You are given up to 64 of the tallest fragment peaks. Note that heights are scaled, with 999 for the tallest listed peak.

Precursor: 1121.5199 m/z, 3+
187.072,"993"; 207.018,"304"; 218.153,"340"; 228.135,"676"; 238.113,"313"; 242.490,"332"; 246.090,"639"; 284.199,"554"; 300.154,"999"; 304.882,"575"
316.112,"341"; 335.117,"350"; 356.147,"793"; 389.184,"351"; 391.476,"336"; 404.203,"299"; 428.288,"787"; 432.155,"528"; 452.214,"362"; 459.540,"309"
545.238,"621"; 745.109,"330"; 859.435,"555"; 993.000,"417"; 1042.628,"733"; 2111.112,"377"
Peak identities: 859.435 y7; 187.072 b2 +DA; 300.154 b3 +I; 545.238 b5 +NM; 316.112 internal ADE; 356.147 internal PEE
Call: DAINMVEAGADEVPEEIM(+15.99)LEAIM(+15.99)FGHEEIK
Confidence in the match: 60%
Precursor neutral mass: 3361.538 Da

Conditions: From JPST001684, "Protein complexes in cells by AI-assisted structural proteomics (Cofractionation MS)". Taxon: Bacillus subtilis subsp. subtilis str. 168. Experimental condition: strain: 168. Digestion protease: trypsin. Spectrometer: Q Exactive.